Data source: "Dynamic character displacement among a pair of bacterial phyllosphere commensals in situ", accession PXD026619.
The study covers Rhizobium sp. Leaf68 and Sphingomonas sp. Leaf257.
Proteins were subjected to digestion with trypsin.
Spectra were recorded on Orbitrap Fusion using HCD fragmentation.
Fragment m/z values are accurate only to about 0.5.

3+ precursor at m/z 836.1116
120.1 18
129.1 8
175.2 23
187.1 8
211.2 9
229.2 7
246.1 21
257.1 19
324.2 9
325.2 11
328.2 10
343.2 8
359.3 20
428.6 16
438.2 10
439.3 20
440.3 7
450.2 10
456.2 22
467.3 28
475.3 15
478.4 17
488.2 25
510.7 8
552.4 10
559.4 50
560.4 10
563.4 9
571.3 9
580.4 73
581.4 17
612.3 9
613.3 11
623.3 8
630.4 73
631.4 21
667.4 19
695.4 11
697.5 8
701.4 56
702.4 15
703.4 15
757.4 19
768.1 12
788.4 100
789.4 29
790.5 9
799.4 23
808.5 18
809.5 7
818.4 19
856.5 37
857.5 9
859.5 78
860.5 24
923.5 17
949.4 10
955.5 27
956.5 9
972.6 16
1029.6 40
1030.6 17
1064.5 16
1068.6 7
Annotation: 788.4 y8 | 859.5 y9 | 630.4 y6 | 580.4 b6 | 701.4 y7 | 559.4 y5 | 1029.6 y11 | 789.4 y8 13C | 467.3 b5 | 488.2 y4 | 860.5 y9 13C | 175.2 y1 | 246.1 y2 | 631.4 y6 13C | 439.3 a5 | 359.3 y3 | 667.4 a7 | 257.1 b3 | 808.5 b8 | 581.4 b6 13C | 1030.6 y11 13C | 923.5 b9 | 972.6 y10 | 702.4 y7 13C | 768.1 b16^2+ | 695.4 b7 | 552.4 a6 | 560.4 y5 13C | 612.3 y6-H2O | 563.4 b6-NH3 | 129.1 b2 | 623.3 b13-H2O^2+ | 510.7 b10^2+ | 809.5 b8 13C
Proposed peptide: AGQPLIDLDPATADVGLASAAAELAR (0.99)
Error: +2.2 ppm; Share of listed intensity explained: 69%; From protein: Efflux RND transporter periplasmic adaptor subunit (N4G62_18110, A0ABU5LW58); Observed mass: 2505.313 Da